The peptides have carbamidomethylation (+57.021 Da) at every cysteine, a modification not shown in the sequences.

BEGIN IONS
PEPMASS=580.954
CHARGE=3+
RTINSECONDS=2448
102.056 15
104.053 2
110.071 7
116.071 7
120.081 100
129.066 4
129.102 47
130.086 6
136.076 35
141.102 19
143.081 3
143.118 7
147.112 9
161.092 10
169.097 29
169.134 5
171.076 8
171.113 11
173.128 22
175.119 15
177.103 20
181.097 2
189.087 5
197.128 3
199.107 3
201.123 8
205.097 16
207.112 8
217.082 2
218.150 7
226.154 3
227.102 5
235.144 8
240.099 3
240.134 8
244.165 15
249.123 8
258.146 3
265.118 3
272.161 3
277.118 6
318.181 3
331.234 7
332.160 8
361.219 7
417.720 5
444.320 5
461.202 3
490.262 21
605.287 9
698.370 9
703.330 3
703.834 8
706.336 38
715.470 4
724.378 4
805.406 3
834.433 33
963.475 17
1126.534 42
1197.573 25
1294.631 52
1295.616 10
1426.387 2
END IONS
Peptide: LGFEPAYEKTDESVR
Certainty: secure
Chemical formula: C77H117N19O27
Theoretical neutral mass: 1739.8366 Da
Explained intensity: 70%
Bonds covered: 12 of 14
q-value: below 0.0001
Protein match: Probable endolytic peptidoglycan transglycosylase RlpA (rlpA, A0A0B7H2L3)
Residues whose order the peaks leave open: L1-G2, S13-V14
Peak labels: 102.06 -> immonium E; 120.08 -> immonium F; 136.08 -> immonium Y; 141.10 -> int(PA-28); 143.12 -> a2; 169.10 -> int(PA); 171.11 -> b2; 175.12 -> y1; 177.10 -> int(GF-28); 189.09 -> int(TD-28); 199.11 -> int(EP-28); 205.10 -> int(GF); 217.08 -> int(TD); 227.10 -> int(EP); 240.13 -> int(EK-18); 249.12 -> int(FE-28); 258.15 -> int(EK); 277.12 -> int(FE); 318.18 -> b3; 332.16 -> int(PAY); 361.22 -> y3; 417.72 -> y7^2; 461.20 -> int(EPAY); 490.26 -> y4; 605.29 -> y5; 703.33 -> y12-18^2; 706.34 -> y6; 834.43 -> y7; 963.48 -> y8; 1126.53 -> y9; 1197.57 -> y10; 1294.63 -> y11

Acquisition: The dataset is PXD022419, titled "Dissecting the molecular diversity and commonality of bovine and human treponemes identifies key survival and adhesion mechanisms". Sample details: material: cell pellet. Protease used: trypsin. Instrument = Q Exactive.